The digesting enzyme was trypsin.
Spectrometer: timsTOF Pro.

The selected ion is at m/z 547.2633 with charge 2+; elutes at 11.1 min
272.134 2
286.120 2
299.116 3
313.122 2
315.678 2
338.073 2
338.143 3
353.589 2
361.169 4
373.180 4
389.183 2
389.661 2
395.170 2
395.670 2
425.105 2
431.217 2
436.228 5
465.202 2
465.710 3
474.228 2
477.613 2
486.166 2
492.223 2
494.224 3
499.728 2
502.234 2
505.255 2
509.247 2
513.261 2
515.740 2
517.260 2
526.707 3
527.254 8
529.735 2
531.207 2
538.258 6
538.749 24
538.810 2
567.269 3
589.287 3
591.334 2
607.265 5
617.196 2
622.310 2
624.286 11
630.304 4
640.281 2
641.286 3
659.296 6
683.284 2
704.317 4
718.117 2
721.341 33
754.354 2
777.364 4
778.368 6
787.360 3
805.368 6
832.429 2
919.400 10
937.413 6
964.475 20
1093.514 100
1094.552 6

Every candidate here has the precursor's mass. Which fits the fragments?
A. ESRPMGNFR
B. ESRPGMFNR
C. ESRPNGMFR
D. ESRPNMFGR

B, which is ESRPGMFNR. The matched b and y ions number 6 for A, 9 for B, 5 for C and 5 for D.

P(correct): 99%
Ions assigned: 436.228: y3, 567.269: y4, 624.286: y5, 721.341: y6, 361.169: y6(2+), 964.475: y8, 373.180: b3, 527.254: b5, 805.368: b7, 919.400: b8, 272.134: y2-17, 607.265: y5-17, 704.317: y6-17, 474.228: y8-17(2+), 509.247: b5-18, 640.281: b6-18, 787.360: b7-18, 777.364: a7, 538.258: prec-18(2+), 538.749: prec-17(2+), 1093.514: prec, 286.120: internal PGM